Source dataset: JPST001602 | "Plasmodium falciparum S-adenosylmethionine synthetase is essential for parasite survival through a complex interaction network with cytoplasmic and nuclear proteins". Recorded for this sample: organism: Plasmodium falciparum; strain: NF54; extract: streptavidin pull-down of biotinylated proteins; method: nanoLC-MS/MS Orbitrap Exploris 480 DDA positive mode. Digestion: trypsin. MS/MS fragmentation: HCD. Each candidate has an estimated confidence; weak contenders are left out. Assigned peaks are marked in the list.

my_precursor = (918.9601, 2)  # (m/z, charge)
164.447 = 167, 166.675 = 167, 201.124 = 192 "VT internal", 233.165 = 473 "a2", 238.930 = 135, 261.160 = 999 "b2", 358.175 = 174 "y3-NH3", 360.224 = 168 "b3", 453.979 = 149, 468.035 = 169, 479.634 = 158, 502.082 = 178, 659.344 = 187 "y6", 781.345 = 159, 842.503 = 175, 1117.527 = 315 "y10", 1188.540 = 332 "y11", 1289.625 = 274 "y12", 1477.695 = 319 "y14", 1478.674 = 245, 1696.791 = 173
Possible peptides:
#1 FLVTSTASDQQNGINNK (prob. 90%)
Elemental formula: C77H125N23O29 | Calculated mass: 1835.9014 Da | Precursor error: +2.3 ppm | Bond coverage: 6 of 16 | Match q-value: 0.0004